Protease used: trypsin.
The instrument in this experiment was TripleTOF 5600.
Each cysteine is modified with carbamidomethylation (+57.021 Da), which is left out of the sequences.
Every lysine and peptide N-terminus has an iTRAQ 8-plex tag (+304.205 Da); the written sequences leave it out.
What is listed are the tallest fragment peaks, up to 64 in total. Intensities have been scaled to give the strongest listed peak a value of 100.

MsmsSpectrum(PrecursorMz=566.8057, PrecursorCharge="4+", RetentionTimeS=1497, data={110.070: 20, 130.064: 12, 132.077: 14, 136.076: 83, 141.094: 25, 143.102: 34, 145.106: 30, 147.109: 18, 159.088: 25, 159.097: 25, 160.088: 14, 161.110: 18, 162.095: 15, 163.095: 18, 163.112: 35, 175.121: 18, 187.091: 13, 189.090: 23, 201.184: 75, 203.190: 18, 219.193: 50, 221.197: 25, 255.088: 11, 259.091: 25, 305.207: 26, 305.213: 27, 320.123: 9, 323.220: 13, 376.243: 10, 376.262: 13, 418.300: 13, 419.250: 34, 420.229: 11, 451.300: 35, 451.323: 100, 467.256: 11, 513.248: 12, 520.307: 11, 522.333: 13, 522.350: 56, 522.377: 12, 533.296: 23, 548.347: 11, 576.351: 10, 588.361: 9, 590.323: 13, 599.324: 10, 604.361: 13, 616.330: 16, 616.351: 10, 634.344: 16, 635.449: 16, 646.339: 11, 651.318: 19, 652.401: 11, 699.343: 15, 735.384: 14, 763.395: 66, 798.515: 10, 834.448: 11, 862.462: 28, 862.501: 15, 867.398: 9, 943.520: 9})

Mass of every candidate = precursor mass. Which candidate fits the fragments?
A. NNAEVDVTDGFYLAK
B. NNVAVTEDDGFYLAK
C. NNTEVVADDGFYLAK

Answer: C
Matching the b and y ions to the spectrum gives 6 for A, 6 for B and 9 for C.

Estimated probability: 0.99
Interpreted peaks:
mz,ion
136.076,imm. Y
305.213,whole tag
419.250,b1
451.323,y1
522.350,y2
533.296,b2
616.330,b3-H2O
634.344,b3
635.449,y3
763.395,b4
798.515,y4
862.462,b5
943.520,b6-H2O